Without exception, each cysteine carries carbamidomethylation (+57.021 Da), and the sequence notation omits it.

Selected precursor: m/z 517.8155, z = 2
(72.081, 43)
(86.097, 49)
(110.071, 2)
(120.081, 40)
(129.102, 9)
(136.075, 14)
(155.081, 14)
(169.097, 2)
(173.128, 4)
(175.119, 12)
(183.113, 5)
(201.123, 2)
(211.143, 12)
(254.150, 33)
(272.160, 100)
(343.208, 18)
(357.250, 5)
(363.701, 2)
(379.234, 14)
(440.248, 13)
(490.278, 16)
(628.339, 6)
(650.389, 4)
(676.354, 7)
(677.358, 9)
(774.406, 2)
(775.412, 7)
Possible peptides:
- VTAIPLPAPGV 0.90
PTMs: none
Precursor error: -0.7 ppm
Share of listed intensity explained: 67%
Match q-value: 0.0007
Observed mass: 1033.616 Da
Order not shown by the fragments: V1-T2, P5-L6, P7-V11
What each peak is: 440.248 is y5, 650.389 is y7, 201.123 is b2, 272.160 is b3, 183.113 is b2-H2O, 254.150 is b3-H2O, 173.128 is a2, 155.081 is int. PG, 169.097 is int. PA, 211.143 is int. IP, 379.234 is int. PLPA, 72.081 is imm. V, 86.097 is imm. L/I

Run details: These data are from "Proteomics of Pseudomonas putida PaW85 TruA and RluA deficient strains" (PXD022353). The origin of the sample is Pseudomonas putida KT2440. Digestion protease: trypsin. Acquired on LTQ Orbitrap XL.